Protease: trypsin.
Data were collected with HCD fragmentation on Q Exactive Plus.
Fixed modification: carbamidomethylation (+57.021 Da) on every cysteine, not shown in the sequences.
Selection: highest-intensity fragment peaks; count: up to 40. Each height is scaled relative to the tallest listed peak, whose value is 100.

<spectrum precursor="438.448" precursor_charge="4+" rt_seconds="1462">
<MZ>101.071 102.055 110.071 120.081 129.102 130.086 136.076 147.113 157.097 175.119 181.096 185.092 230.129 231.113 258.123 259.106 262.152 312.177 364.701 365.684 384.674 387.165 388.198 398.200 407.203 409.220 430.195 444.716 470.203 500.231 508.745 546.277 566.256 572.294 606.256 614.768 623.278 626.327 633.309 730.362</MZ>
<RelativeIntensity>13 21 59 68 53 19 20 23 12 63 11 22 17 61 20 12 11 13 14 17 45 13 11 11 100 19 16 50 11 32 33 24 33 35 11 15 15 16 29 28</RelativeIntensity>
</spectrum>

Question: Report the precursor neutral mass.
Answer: The m/z less the proton mass (1.00728), all multiplied by 4, is 1749.763 Da.

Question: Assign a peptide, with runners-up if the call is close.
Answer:
- QFETNDQCRPYHR - 99%

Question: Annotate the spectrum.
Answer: 101.071: a1, 102.055: immonium E, 110.071: immonium H, 120.081: immonium F, 136.076: immonium Y, 175.119: y1, 258.123: b2-H2O, 259.106: b2-NH3, 312.177: y2, 364.701: y5^2, 387.165: b3-H2O, 444.716: y6^2, 500.231: y7-NH3^2, 508.745: y7^2, 566.256: y8^2, 572.294: y4, 614.768: y9-NH3^2, 623.278: y9^2

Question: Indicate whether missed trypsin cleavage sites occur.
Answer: No.

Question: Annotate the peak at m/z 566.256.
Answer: What appears at m/z 566.256 is y8^2, namely the last 8 residues (DQCRPYHR), charge 2+.